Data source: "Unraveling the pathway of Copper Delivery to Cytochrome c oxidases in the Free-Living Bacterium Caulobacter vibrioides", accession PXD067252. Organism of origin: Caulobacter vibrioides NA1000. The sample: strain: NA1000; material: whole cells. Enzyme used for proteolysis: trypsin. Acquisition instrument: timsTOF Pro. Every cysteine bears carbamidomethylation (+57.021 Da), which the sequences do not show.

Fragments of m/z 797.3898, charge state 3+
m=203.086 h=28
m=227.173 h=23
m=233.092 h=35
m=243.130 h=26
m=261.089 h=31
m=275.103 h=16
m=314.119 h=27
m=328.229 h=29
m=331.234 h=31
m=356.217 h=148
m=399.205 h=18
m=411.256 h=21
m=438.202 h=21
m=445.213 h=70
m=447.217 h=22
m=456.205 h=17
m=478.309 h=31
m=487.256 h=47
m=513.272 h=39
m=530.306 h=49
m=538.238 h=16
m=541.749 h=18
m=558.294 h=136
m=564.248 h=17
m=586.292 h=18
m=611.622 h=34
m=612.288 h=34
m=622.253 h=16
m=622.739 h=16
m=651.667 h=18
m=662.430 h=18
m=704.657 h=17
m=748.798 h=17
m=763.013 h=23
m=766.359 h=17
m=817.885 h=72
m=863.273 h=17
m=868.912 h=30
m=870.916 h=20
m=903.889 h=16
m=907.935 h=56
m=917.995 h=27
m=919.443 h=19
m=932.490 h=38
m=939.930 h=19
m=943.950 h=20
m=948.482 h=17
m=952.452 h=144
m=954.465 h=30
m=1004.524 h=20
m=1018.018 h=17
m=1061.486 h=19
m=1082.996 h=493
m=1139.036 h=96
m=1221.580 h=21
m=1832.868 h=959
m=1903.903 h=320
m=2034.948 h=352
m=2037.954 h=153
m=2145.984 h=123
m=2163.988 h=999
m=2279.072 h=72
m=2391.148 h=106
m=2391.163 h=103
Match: LLEMAPTSSDHGDTSGEALFALK - good, 90%
Molecular formula: C103H164N26O37S
Theoretical neutral mass: 2389.1471 Da
Precursor mass error: +0.2 ppm
Share of listed intensity explained: 67%
Backbone bonds with an ion: 9 of 22
Source protein: PD-(D/E)xK nuclease protein (CCNA_03008, A0A0H3CAI3)
Protein's organism: Caulobacter vibrioides
Neutral mass: 2389.148 Da
Assignments: 203.086 = int. MA, 227.173 = b2, 261.089 = int. EM, 331.234 = y3, 356.217 = b3, 445.213 = int. LEMA, 478.309 = y4, 487.256 = b4, 558.294 = b5, 662.430 = y6, 817.885 = y16²⁺, 907.935 = y18-H2O²⁺, 943.950 = y19-NH3²⁺, 952.452 = y19²⁺, 1139.036 = y22²⁺, 1832.868 = y18, 1903.903 = y19, 2034.948 = y20, 2145.984 = y21-H2O, 2163.988 = y21